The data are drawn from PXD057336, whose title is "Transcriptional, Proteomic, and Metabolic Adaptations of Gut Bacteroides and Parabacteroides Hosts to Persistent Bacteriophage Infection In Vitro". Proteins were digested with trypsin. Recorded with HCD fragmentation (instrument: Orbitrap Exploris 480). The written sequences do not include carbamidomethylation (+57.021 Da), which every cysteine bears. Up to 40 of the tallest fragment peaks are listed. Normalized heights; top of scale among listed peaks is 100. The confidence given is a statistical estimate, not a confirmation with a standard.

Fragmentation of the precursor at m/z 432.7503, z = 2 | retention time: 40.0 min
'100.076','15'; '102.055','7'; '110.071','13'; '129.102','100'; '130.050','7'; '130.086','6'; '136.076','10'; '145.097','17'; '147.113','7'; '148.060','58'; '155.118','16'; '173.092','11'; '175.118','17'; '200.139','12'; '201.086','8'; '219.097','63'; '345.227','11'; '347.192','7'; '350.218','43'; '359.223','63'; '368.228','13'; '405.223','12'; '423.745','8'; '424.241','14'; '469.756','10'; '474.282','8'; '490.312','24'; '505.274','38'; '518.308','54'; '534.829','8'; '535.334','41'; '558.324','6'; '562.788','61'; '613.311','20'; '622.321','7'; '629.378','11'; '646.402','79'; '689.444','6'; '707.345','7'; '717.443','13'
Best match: RFTLKAE
Estimated confidence: confident, 98%
Modified residues: none
Monoisotopic mass: 863.4865 Da
Precursor neutral mass: 863.486 Da
Order taken from the database: R1-T3
Explained peaks: b5+ at 646.402, b6++ at 359.223, y2+ at 219.097, y1+ at 148.060, b4+ at 518.308, b6-H2O++ at 350.218, a4+ at 490.312, p-NH3++ at 424.241, b6+ at 717.443, KA internal at 200.139, b3+ at 405.223, b5-NH3+ at 629.378, p-H2O++ at 423.745, y2-H2O+ at 201.086, y3+ at 347.192, Imm-E at 102.055, y1-H2O+ at 130.050, a6+ at 689.444